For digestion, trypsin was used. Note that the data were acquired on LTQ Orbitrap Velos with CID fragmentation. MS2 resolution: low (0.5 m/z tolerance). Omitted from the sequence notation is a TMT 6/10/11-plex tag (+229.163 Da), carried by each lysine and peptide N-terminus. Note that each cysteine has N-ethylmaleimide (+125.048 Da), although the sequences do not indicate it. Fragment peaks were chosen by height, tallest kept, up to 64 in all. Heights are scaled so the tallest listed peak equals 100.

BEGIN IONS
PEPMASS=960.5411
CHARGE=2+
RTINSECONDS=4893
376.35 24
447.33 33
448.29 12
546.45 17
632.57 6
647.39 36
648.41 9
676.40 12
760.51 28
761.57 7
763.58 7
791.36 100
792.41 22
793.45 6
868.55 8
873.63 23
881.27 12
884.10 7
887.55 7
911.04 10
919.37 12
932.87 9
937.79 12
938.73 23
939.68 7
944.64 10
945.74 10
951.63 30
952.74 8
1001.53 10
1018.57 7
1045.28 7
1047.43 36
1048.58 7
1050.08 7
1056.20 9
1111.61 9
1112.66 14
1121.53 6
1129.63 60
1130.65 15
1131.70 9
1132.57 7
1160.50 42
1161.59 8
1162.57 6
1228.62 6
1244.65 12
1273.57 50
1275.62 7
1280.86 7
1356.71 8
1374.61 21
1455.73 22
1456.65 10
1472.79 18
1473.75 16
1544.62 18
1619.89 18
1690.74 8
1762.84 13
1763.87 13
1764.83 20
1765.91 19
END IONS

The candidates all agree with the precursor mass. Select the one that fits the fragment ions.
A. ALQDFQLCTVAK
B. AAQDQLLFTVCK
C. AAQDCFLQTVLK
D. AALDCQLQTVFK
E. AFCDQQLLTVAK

E. The b and y ions that match come to 12 for A, 4 for B, 3 for C, 4 for D and 19 for E.

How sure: 99%
Peaks accounted for:
376.35	y1
447.33	y2
448.29	b2
546.45	y3
647.39	y4
676.40	b3
760.51	y5
761.57	y5 M+1
791.36	b4
792.41	b4 M+1
873.63	y6
919.37	b5
951.63	prec-H2O(2+)
1001.53	y7
1047.43	b6
1048.58	b6 M+1
1111.61	y8-H2O
1112.66	y8-NH3
1129.63	y8
1130.65	y8 M+1
1160.50	b7
1161.59	b7 M+1
1244.65	y9
1273.57	b8
1356.71	b9-H2O
1374.61	b9
1455.73	b10-H2O or y10-NH3
1472.79	y10
1619.89	y11